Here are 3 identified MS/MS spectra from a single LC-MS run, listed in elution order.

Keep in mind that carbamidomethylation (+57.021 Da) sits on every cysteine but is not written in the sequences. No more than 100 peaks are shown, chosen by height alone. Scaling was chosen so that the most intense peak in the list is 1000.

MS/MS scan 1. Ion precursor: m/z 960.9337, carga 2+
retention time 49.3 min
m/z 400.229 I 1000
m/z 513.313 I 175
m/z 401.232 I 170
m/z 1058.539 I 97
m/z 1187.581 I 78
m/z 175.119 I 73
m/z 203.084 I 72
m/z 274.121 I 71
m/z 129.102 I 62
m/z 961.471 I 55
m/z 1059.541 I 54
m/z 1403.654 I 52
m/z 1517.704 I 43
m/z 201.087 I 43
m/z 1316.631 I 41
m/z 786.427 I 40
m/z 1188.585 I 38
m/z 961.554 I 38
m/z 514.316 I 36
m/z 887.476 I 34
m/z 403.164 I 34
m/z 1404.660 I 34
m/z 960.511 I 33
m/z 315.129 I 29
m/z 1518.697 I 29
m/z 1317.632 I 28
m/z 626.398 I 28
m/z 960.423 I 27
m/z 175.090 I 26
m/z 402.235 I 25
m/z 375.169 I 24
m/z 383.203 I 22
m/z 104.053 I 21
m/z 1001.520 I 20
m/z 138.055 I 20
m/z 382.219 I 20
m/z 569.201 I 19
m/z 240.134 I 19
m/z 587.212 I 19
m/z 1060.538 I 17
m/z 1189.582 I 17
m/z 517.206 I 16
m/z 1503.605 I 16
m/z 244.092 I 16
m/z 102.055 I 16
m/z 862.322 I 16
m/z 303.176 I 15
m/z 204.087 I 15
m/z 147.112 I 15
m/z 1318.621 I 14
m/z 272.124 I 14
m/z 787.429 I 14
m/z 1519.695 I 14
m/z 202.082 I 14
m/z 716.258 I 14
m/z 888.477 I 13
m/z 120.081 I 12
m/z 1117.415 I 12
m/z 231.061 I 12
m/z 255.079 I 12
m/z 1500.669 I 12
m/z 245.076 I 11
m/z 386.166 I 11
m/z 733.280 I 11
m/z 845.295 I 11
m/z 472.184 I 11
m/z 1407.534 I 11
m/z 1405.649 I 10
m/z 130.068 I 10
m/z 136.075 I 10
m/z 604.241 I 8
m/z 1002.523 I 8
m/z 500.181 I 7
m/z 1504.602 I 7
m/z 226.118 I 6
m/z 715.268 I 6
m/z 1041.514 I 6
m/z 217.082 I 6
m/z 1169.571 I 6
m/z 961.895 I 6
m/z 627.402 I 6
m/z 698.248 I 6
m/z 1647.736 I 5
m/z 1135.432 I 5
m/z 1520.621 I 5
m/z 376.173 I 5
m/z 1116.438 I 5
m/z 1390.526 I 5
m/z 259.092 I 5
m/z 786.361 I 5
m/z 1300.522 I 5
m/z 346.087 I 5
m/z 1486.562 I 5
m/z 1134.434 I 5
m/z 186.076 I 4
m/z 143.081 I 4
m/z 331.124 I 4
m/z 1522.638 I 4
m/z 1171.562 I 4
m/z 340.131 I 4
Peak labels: imm. E at 102.055 | imm. M at 104.053 | internal-AA at 143.081 | a2 at 175.090 | y1 at 175.119 | internal-AE at 201.087 | internal-NS at 202.082 | b2 at 203.084 | b2 isotope at 204.087 | internal-SE at 217.082 | internal-PQ at 226.118 | internal-EN at 244.092 | internal-EE at 259.092 | internal-AAE at 272.124 | b3 at 274.121 | y2 at 303.176 | internal-AEN at 315.129 | internal-ENS at 331.124 | a4 at 375.169 | a4 isotope at 376.173 | y3-H2O at 382.219 | y3-NH3 at 383.203 | internal-AAEN at 386.166 | y3 at 400.229 | y3 isotope at 401.232 | y3 2nd isotope at 402.235 | b4 at 403.164 | b5-NH3 at 500.181 | y4 at 513.313 | y4 isotope at 514.316 | b5 at 517.206 | b6-NH3 at 587.212 | b6 at 604.241 | y5 at 626.398 | y5 isotope at 627.402 | b7-H2O at 715.268 | b7-NH3 at 716.258 | b7 at 733.280 | y6 at 786.427 | y6 isotope at 787.429 | b8-NH3 at 845.295 | b8 at 862.322 | y7 at 887.476 | y7 isotope at 888.477 | y8 at 1001.520 | y8 isotope at 1002.523 | y9-NH3 at 1041.514 | y9 at 1058.539 | y9 isotope at 1059.541 | y9 2nd isotope at 1060.538 | b11-NH3 at 1117.415 | b11 at 1134.434 | b11 isotope at 1135.432 | y10-H2O at 1169.571 | y10 at 1187.581 | y10 isotope at 1188.585 | y10 2nd isotope at 1189.582 | y11 at 1316.631 | y11 isotope at 1317.632 | b13-NH3 at 1390.526 | y12 at 1403.654 | y12 isotope at 1404.660 | y13-NH3 at 1500.669 | b14-NH3 at 1503.605 | b14-NH3 isotope at 1504.602 | y13 at 1517.704 | y13 isotope at 1518.697 | y13 2nd isotope at 1519.695 | b14 at 1520.621
Shortlist:
  MAAENSEEGNTCIIPQR with an M+1 precursor (fairly confident, 90%)
Bonds covered: 15 of 16

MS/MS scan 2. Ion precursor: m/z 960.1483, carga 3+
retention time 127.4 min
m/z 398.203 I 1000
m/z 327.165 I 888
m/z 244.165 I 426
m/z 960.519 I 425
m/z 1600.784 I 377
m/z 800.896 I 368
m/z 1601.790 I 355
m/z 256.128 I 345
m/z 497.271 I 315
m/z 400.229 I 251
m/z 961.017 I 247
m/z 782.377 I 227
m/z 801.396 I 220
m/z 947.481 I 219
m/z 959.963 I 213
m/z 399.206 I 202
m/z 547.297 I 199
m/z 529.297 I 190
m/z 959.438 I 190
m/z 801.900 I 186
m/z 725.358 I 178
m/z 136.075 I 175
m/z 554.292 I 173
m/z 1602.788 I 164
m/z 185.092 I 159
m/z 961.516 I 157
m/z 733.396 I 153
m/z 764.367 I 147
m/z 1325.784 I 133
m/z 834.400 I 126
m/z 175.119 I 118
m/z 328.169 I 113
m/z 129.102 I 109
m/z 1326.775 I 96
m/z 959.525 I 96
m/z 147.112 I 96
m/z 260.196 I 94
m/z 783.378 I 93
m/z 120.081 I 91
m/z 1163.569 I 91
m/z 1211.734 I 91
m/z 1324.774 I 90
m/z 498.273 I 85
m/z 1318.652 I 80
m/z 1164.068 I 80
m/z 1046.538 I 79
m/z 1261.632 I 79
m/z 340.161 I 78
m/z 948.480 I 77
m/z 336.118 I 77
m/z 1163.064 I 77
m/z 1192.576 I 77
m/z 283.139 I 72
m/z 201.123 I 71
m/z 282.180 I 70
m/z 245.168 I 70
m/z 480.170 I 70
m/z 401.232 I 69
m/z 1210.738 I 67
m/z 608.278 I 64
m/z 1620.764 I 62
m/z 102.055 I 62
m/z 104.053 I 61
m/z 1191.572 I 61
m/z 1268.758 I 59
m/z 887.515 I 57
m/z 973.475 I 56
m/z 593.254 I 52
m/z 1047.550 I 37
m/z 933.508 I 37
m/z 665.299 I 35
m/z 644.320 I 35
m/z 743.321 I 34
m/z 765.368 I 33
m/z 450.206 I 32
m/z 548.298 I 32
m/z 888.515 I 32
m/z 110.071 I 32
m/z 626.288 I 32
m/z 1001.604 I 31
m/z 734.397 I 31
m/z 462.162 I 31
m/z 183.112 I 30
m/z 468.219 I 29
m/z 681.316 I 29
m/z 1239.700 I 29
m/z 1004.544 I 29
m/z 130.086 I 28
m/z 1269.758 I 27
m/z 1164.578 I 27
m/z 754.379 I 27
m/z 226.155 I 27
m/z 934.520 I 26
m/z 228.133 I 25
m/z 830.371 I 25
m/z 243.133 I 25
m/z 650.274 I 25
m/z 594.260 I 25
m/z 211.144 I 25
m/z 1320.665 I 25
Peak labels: imm. F at 120.081 | y1 at 175.119 | internal-TV-H2O at 183.112 | b2 at 185.092 | internal-TV at 201.123 | a3 at 228.133 | b3 at 256.128 | internal-GPGA at 283.139 | b4 at 327.165 | b4 isotope at 328.169 | internal-PGAGG at 340.161 | b5 at 398.203 | b5 isotope at 399.206 | y4 at 400.229 | y4 isotope at 401.232 | b6 at 497.271 | b6 isotope at 498.273 | y5 at 547.297 | y5 isotope at 548.298 | b7 at 554.292 | y7 at 733.396 | y7 isotope at 734.397 | y17++ at 800.896 | y17++ isotope at 801.396 | y17++ 2nd isotope at 801.900 | y9 at 933.508 | y10 at 1004.544 | y27++ at 1163.064 | y27++ isotope at 1163.569 | y27++ 2nd isotope at 1164.068 | y27++ 3rd isotope at 1164.578 | y28++ at 1191.572 | y12 at 1261.632 | y13 at 1318.652 | y17 at 1600.784 | y17 isotope at 1601.790 | y17 2nd isotope at 1602.788
Shortlist:
  (ac)-AAAAAVGPGAGGAGSAVPGGAGPCATVSVFPGAR (confident, 99%)
Error: +1.4 ppm
Bonds covered: 15 of 33

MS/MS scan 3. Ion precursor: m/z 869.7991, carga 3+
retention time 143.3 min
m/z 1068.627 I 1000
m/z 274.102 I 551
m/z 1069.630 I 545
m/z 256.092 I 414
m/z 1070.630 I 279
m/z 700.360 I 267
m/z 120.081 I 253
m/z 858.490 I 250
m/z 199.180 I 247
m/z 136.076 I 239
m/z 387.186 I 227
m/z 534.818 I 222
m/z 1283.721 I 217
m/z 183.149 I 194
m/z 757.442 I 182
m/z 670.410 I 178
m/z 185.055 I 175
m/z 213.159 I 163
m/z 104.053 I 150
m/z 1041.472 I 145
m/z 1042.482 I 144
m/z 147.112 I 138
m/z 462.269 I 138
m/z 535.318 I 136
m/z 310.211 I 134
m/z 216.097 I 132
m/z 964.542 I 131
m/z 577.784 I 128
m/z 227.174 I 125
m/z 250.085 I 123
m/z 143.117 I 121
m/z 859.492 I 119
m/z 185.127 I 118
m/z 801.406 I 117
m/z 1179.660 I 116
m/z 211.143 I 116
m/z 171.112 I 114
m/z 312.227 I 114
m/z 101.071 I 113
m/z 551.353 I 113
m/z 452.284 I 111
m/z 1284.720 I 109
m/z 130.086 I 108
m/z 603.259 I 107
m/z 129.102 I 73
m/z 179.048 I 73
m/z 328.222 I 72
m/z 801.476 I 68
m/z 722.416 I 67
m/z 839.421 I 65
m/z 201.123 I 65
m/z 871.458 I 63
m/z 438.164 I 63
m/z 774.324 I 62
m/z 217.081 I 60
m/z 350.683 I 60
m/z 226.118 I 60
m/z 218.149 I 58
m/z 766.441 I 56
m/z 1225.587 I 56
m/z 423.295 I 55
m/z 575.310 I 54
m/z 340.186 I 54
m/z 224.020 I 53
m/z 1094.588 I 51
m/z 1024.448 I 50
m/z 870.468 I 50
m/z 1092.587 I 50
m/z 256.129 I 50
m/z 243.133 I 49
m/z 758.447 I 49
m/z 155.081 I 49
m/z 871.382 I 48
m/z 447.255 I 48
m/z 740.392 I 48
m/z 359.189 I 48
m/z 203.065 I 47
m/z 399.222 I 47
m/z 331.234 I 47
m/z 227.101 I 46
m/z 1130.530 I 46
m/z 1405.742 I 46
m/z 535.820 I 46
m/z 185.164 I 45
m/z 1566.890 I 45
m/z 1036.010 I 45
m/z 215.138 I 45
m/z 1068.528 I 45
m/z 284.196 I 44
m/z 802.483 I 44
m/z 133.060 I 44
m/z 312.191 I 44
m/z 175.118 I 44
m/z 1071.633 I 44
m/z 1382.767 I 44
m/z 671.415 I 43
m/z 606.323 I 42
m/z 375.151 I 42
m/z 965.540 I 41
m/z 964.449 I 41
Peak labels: imm. Q at 101.071 | y1-H2O at 129.102 | y1-NH3 at 130.086 | internal-GI-CO at 143.117 | y1 at 147.112 | internal-PG at 155.081 | internal-GI at 171.112 | internal-PI-CO at 183.149 | b2-H2O at 185.055 | internal-AL at 185.127 | internal-IL-CO at 199.180 | y2-NH3 at 201.123 | b2 at 203.065 | internal-PI at 211.143 | internal-IT at 215.138 | internal-SQ at 216.097 | internal-SE at 217.081 | y2 at 218.149 | internal-QP at 226.118 | internal-PE at 227.101 | internal-IL at 227.174 | internal-EI at 243.133 | b3-H2O at 256.092 | b3 at 274.102 | internal-GIL at 284.196 | internal-PIT at 312.191 | y3 at 331.234 | internal-PEI at 340.186 | a4 at 359.189 | b4 at 387.186 | internal-PITS at 399.222 | internal-PGILA at 452.284 | y10++ at 534.818 | y10++ isotope at 535.318 | y10++ 2nd isotope at 535.820 | internal-PGILAV at 551.353 | b6 at 603.259 | y6 at 670.410 | y6 isotope at 671.415 | y7 at 757.442 | y7 isotope at 758.447 | b8 at 774.324 | y8 at 858.490 | y8 isotope at 859.492 | b11-NH3 at 1024.448 | b11 at 1041.472 | b11 isotope at 1042.482 | y10 at 1068.627 | y10 isotope at 1069.630 | y10 2nd isotope at 1070.630 | y10 3rd isotope at 1071.633 | y11-NH3 at 1179.660 | y12 at 1283.721 | y12 isotope at 1284.720 | y15 at 1566.890
Shortlist:
  DSALSEGNPGILAVSQPITSPEILAK (confident, 99%)
Error: -1.9 ppm
Bonds covered: 14 of 25

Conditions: Sample organism: Homo sapiens. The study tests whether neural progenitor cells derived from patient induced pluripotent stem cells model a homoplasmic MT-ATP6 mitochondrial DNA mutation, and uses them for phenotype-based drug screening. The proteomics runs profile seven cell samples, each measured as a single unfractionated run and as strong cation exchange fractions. Sample details: method: strong cation exchange fractionation; extract: strong cation exchange peptide fraction; fraction: SCX fraction 3. Fragmentation = HCD.